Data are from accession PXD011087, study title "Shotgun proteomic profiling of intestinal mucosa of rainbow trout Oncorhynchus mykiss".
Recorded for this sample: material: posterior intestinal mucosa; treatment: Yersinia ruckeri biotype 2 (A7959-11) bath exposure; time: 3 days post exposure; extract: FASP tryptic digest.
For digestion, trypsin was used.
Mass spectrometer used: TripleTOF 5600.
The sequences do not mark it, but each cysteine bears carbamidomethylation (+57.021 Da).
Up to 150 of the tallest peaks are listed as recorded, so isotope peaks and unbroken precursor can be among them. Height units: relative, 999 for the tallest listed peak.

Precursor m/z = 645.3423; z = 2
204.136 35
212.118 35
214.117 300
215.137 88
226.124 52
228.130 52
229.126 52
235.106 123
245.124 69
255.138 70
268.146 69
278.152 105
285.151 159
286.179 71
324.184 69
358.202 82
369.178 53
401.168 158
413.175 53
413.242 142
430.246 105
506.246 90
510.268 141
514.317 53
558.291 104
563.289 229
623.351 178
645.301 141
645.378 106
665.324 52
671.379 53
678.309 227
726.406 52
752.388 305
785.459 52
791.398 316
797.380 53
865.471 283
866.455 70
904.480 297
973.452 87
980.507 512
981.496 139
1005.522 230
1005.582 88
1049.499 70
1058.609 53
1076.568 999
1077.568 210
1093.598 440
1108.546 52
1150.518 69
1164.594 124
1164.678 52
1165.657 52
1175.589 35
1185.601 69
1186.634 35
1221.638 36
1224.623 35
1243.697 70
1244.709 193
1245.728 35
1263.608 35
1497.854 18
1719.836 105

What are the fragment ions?
y2 +MK	278.152
y5 +GDL	563.289
y6 +D	678.309
y7 +L	791.398
y8 +L	904.480
y9 +T	1005.522
y10 +A	1076.568
b2 +NV	214.117
b3 +A	285.151
b4-17	369.178
internal-LDGD	401.168
y10 M+1	1077.568

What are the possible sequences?
NVATLLDGDLMK (high)

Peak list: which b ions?
b2 and b3.

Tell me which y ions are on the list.
y2, y5, y6, y7, y8, y9 and y10.

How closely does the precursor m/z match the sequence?
Expected m/z 645.3421; deviation +0.3 ppm.